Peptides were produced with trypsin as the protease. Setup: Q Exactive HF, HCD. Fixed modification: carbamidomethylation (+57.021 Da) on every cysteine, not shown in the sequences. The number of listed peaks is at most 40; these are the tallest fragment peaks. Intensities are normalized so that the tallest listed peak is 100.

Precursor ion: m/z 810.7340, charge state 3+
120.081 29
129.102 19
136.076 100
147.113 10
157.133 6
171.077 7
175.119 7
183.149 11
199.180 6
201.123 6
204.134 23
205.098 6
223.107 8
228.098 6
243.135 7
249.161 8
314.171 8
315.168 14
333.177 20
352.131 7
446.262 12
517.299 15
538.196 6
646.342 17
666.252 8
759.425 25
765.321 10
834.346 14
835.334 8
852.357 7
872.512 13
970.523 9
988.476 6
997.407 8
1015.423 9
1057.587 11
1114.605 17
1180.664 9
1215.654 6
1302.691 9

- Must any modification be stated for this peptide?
  Yes. Present: oxidation on M3.

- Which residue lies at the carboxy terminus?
  Lysine, written K.

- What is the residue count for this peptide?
  Its length is 24 residues.

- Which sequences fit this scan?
    FGM[Oxidation]ADQVSYISTGGGALLEAIEGK [0.99]

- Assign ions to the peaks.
  imm. F 120.081
y1-H2O 129.102
imm. Y 136.076
y1 147.113
internal-IS 201.123
y2 204.134
b2 205.098
internal-LE 243.135
internal-LEA 314.171
y3-H2O 315.168
y3 333.177
b3 352.131
y4 446.262
y5 517.299
b5 538.196
y6 646.342
b6 666.252
y7 759.425
b7 765.321
b8-H2O 834.346
b8-NH3 835.334
b8 852.357
y8 872.512
b9-H2O 997.407
b9 1015.423
y11 1057.587
y12 1114.605
y13 1215.654
y14 1302.691

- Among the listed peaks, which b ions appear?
  b2, b3, b5, b6, b7, b8 and b9.

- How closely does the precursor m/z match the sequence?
  From the calculated m/z, 810.7334, an error of +0.7 ppm follows.

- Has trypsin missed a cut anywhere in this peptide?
  Zero.

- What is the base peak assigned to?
  That's imm. Y at m/z 136.076, in other words the immonium ion of tyrosine.